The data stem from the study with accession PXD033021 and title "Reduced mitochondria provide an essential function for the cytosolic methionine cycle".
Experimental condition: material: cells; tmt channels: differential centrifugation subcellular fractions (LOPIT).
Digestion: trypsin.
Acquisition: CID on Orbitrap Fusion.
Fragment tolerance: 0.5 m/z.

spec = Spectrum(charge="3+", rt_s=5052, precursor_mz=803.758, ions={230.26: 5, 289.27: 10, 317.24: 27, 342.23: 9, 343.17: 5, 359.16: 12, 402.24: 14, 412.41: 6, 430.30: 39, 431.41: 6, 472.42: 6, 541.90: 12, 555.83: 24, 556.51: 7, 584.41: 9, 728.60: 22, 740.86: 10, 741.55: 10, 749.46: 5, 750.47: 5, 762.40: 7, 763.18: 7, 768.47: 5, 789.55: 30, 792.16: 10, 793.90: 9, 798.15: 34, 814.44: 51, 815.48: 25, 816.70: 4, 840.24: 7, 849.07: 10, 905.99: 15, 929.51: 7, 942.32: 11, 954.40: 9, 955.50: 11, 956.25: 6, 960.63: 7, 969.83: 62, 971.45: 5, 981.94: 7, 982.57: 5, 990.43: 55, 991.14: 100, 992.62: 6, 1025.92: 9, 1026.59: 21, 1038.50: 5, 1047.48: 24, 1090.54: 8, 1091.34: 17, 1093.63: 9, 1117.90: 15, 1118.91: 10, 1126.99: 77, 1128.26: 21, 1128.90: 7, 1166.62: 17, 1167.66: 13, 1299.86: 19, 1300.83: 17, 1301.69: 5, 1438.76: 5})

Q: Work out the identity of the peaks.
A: 289.27: a1; 317.24: b1; 342.23: y3-NH3; 359.16: y3; 402.24: a2; 412.41: b2-H2O; 430.30: b2; 431.41: b2 13C; 472.42: y4; 555.83: b9++; 584.41: b4; 728.60: y13++; 740.86: b13++; 768.47: b6; 789.55: b14-H2O++; 814.44: y7; 815.48: y7 13C; 849.07: b15++; 929.51: y8; 942.32: y18++; 954.40: b8; 960.63: b17-H2O++; 969.83: b17++; 990.43: y19++; 1025.92: b18++; 1047.48: y20++; 1093.63: b9-NH3; 1117.90: b20++; 1438.76: y13-NH3

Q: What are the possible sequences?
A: (+229.16)-SLPGPSGERPSGEDTIQIPSR
How sure: secure

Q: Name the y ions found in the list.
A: y3, y4, y7, y8, y13, y18, y19 and y20.

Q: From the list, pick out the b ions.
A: b1, b2, b4, b6, b8, b9, b13, b15, b17, b18 and b20.